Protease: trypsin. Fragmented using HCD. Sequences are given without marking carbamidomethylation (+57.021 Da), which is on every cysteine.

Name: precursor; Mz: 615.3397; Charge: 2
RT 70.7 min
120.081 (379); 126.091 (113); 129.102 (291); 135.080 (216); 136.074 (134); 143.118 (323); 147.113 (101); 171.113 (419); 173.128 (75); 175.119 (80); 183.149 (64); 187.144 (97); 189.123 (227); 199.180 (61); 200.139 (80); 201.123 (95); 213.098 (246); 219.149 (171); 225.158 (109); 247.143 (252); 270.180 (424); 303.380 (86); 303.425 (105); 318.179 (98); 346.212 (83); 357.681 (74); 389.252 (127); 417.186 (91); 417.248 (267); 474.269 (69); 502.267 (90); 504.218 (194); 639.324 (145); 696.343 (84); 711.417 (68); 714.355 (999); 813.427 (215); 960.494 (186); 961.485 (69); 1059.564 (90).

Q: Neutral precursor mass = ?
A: The expression (m/z − 1.00728) × 2 evaluates to 1228.665 Da.

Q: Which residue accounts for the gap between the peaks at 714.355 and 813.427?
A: That is a gap of 99.072, so it matches valine (V) (residue mass 99.068).

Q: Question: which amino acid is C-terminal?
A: Glycine, written G.

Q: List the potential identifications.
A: AVVFVPISGFHG
Confidence: high, 99%
Other contenders: none in contention

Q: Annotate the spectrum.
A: 213.098 y2 | 417.186 y4 | 504.218 y5 | 714.355 y7 | 357.681 y7²⁺ | 813.427 y8 | 960.494 y9 | 1059.564 y10 | 171.113 b2 | 270.180 b3 | 417.248 b4 | 696.343 y7-H2O | 143.118 a2 | 389.252 a4 | 173.128 int(IS-CO) | 201.123 int(IS) | 219.149 int(VF-CO) | 247.143 int(VF) | 346.212 int(VVF) | 502.267 int(PISGF) | 639.324 int(PISGFH) | 120.081 imm F

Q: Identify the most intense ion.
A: The peak at m/z 714.355 is assigned to y7, which represents the last 7 residues (PISGFHG), charge 1+.